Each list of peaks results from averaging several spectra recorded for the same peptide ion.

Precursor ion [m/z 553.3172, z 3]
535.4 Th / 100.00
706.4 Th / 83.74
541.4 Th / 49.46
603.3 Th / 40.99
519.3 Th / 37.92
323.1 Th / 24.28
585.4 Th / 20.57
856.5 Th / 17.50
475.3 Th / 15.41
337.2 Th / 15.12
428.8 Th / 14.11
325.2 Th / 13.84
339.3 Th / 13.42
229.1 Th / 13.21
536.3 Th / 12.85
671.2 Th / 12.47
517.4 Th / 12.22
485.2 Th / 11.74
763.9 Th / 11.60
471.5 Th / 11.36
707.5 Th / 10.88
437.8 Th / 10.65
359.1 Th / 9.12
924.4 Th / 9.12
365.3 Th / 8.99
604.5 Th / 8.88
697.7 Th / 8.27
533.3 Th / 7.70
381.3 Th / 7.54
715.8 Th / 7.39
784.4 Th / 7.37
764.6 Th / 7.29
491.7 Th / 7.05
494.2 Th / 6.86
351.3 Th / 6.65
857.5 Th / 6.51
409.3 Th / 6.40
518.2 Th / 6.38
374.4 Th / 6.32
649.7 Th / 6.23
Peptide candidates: {"IDLESLLGTIQTNLK": "99%"}
Modifications: none | Matched intensity: 44% | Cleavages seen: 7 of 14 | From protein: Alpha-actinin-like protein 1 (ain1, O13728)
What each peak is:
y3+: 374.4
y4+: 475.3
y5+: 603.3
y7++: 409.3
y8++: 437.8
y9++: 494.2
b2+: 229.1
b6+: 671.2
b7+: 784.4
y8-H2O+: 856.5
y8-H2O++: 428.8
y13-H2O++: 706.4
y14-H2O++: 763.9
b10-H2O++: 519.3
y11-H2O++ or y5-H2O+: 585.4

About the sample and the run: Species of origin: Schizosaccharomyces pombe. Dissociation method: CID. Low-resolution MS/MS; allow 0.5 m/z on fragment masses.